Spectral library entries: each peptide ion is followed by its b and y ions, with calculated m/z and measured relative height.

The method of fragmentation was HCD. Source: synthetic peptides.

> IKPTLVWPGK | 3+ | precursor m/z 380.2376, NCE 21
147.1128  0.060 y1
151.0972  0.080 y3++
204.1343  0.120 y2
242.1863  0.060 b2
244.1368  0.120 y4++
277.1891  0.060 b5++
293.6710  0.100 y5++
301.1870  1.000 y3
326.7232  0.050 b6++
419.7629  0.030 b7++
440.2867  0.090 b4
449.2633  0.100 y8++
468.2893  0.220 b8++
487.2664  0.840 y4
513.3107  0.160 y9++
553.3708  0.370 b5
586.3348  0.250 y5
652.4392  0.320 b6
699.4188  0.020 y6
838.5186  0.030 b7

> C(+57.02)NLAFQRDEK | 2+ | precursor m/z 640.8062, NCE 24
147.1128  0.137 y1
275.0808  0.387 b2
276.1554  0.750 y2
388.1649  0.337 b3
391.1823  0.025 y3
459.2020  0.125 b4
503.7694  0.100 y8++
547.2834  0.050 y4
675.3420  0.150 y5
822.4105  0.387 y6
890.4301  0.038 b7
893.4476  0.488 y7
1005.4571  1.000 b8
1134.4996  0.213 b9

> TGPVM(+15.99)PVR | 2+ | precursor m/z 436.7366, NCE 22
159.0764  0.050 b2
175.1190  0.030 y1
256.1292  0.020 b3
355.1976  0.030 b4
357.7020  1.000 y6++
371.2401  0.130 y3
386.2127  0.220 y7++
502.2330  0.040 b5
518.2755  0.140 y4
617.3439  0.050 y5
714.3967  0.100 y6
771.4182  0.020 y7

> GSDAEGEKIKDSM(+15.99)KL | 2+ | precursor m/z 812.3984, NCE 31
145.0608  0.051 b2
260.0877  0.231 b3
260.1969  0.359 y2
331.1248  0.205 b4
407.2323  0.077 y3
460.1674  0.179 b5
494.2643  0.205 y4
517.1889  0.051 b6
582.8183  0.128 y10++
609.2913  0.205 y5
646.2314  0.128 b7
647.3396  0.077 y11++
682.8582  0.410 y12++
737.3862  0.308 y6
740.3716  0.103 y13++
746.8510  1.000 b14++
774.3264  0.051 b8
850.4703  0.154 y7
887.4105  0.282 b9
978.5652  0.154 y8
1015.5055  0.103 b10
1130.5323  0.256 b11
1164.6293  0.205 y10
1217.5645  0.077 b12
1293.6719  0.051 y11
1364.5999  0.103 b13